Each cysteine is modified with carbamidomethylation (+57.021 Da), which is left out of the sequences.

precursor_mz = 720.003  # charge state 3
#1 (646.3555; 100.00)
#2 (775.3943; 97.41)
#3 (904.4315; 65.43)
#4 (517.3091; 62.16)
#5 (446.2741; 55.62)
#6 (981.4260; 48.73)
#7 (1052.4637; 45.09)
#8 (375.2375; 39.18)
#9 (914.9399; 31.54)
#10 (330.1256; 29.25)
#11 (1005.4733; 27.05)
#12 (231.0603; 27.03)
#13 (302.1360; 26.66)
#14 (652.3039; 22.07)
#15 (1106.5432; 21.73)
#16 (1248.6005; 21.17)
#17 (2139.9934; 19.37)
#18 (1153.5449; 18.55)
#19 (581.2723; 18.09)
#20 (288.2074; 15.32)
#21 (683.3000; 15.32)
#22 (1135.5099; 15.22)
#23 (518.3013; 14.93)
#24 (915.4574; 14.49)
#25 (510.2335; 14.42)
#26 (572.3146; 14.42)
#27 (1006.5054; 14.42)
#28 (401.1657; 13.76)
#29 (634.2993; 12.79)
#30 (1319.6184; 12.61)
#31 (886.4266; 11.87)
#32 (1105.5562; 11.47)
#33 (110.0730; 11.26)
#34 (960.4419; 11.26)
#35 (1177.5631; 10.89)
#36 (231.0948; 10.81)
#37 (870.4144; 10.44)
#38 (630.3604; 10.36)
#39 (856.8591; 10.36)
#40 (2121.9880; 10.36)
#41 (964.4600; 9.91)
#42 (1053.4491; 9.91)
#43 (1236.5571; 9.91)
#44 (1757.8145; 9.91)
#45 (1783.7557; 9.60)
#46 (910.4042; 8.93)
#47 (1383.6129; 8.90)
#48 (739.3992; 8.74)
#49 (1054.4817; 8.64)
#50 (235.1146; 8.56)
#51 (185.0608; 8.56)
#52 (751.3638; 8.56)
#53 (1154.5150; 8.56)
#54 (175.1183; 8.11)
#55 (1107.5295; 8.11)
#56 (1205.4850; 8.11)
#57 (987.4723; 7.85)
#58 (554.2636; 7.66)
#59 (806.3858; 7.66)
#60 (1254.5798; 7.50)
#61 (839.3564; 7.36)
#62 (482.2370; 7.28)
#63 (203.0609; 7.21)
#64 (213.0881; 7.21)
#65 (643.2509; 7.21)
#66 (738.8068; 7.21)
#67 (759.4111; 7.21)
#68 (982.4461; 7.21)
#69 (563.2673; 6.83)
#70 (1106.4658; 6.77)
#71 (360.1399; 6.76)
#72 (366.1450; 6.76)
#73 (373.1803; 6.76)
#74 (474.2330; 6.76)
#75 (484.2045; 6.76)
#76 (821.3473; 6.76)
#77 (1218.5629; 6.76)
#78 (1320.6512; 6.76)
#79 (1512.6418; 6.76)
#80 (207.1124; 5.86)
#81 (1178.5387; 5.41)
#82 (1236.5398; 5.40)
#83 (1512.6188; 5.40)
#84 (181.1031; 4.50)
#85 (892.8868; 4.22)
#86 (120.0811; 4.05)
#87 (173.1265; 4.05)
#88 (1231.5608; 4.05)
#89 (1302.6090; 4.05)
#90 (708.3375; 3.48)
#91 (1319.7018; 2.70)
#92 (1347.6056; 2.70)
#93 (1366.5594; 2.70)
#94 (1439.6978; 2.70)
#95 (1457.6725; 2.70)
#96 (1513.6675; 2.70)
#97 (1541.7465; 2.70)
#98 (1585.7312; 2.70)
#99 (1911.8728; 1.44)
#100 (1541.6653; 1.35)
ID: DDVATAEHAAATTEEEAASLR - 99%
Modifications: none
Chemical formula: C87H140N26O38
Calculated mass: 2156.9822 Da
Backbone bonds with an ion: 17 of 20
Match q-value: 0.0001
Observed mass: 2156.987 Da
Ion assignments: 175.12: y1, 288.21: y2, 375.24: y3, 446.27: y4, 517.31: y5, 646.36: y6, 775.39: y7, 904.43: y8, 1005.47: y9, 1106.54: y10, 1177.56: y11, 1248.60: y12, 1319.62: y13, 1585.73: y15, 1757.81: y17, 914.94: y18++, 964.46: y19++, 231.06: b2, 330.13: b3, 401.17: b4, 839.36: b8, 910.40: b9, 981.43: b10, 1052.46: b11, 1254.58: b13, 1383.61: b14, 1512.64: b15, 821.35: b16++, 856.86: b17++, 1783.76: b18, 886.43: y8-H2O, 987.47: y9-H2O, 1231.56: y12-NH3, 1302.61: y13-NH3, 1439.70: y14-NH3, 870.41: y17-H2O++, 484.20: b5-H2O, 1135.51: b12-H2O, 1236.56: b13-H2O, 683.30: b14-H2O++, 302.14: a3, 213.09: int(TE-H2O), 231.09: int(TE), 360.14: int(TEE), 110.07: H immonium

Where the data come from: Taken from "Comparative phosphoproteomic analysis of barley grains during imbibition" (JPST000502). Conditions of this sample: organism: Hordeum vulgare; strain: Golden Promise; material: embryo; extract: phosphopeptide enrichment (HAMMOC, titania). Digestion protease: trypsin. Instrument | TripleTOF 5600.